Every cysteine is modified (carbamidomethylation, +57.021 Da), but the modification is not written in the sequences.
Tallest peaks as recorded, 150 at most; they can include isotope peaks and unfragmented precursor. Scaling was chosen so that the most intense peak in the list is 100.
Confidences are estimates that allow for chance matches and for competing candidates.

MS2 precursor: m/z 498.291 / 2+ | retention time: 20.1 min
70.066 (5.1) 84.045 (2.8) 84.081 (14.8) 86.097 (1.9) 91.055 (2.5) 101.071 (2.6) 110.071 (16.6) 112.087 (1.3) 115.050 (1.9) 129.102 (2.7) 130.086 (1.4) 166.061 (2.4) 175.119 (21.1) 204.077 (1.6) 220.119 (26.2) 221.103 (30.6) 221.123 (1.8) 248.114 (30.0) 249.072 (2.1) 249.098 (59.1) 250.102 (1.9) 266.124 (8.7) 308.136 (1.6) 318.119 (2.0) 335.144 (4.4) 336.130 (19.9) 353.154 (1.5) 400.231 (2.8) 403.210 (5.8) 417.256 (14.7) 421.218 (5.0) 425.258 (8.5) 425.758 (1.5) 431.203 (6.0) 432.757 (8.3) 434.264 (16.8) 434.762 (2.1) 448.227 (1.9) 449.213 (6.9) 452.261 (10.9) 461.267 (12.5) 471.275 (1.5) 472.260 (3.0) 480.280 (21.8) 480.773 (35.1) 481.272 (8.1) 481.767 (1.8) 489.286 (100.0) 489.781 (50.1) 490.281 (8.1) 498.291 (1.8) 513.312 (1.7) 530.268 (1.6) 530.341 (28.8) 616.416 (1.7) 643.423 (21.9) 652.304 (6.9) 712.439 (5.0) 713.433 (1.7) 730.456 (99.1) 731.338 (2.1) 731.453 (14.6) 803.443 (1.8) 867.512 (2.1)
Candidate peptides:
1. QHSLLK(+114.04)R (almost certain, 99%)
Elemental formula: C42H74N16O12
Calculated monoisotopic mass: 994.5672 Da
Share of listed intensity explained: 69%
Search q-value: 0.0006
Protein match: Small ribosomal subunit protein uS19 (Rps15, P62843)
Residues whose order the peaks leave open: none
Annotated peaks: immonium Q-NH3 at 84.045; immonium L/I at 86.097; a1 at 101.071; immonium H at 110.071; immonium R-NH3 at 112.087; y1 at 175.119; b2-H2O at 248.114; b2-NH3 at 249.098; b2-NH3 isotope at 250.102; b2 at 266.124; b3-H2O at 335.144; b3-NH3 at 336.130; b3 at 353.154; y2-NH3 at 400.231; y2 at 417.256; y6-H2O^2 at 425.258; y6-H2O^2 isotope at 425.758; y6^2 at 434.264; y6^2 isotope at 434.762; b4-H2O at 448.227; b4-NH3 at 449.213; precursor-H2O^2 at 489.286; precursor-NH3^2 at 489.781; precursor-NH3^2 isotope at 490.281; precursor^2 at 498.291; y3-NH3 at 513.312; y3 at 530.341; y4 at 643.423; y5-H2O at 712.439; y5-NH3 at 713.433; y5 at 730.456; y6 at 867.512

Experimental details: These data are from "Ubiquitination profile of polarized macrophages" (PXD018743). Sample species: Mus musculus. Conditions of this sample: material: macrophages; treatment: interleukin-4; extract: K-ε-GG ubiquitin remnant peptide enrichment. Enzymatic digestion was performed using trypsin. Acquisition details: instrument Q Exactive, fragmentation HCD.